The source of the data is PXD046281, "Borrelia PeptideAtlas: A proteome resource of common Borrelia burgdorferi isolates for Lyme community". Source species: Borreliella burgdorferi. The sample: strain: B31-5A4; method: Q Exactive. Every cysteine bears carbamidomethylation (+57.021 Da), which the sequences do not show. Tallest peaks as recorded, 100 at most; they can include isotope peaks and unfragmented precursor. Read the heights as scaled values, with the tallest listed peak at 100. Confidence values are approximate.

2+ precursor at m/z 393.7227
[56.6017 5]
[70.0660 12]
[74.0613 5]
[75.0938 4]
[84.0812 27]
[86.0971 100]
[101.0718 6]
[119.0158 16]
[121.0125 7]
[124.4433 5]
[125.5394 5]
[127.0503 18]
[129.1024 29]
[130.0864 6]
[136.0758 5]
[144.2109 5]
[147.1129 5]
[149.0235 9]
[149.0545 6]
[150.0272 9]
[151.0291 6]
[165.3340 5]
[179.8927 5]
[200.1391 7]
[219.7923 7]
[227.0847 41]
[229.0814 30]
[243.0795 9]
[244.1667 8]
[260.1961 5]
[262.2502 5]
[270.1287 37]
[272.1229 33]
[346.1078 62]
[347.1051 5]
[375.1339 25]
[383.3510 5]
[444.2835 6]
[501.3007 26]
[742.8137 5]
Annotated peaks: 70.0660 -> P immonium, 84.0812 -> K-NH3 immonium, 86.0971 -> L/I immonium, 129.1024 -> y1-H2O, 130.0864 -> y1-NH3, 147.1129 -> y1, 200.1391 -> b2, 244.1667 -> y2
Best match: KADN(deam)LPK
Reliability: 98%
Alternatives: none in contention
Modified residues: deamidation on N4; Theoretical neutral mass: 785.4283 Da; Mass error: +3.2 ppm; Cleavages seen: 3 of 6; Observed mass: 785.431 Da; Order taken from the database: K1-A2, D3-L5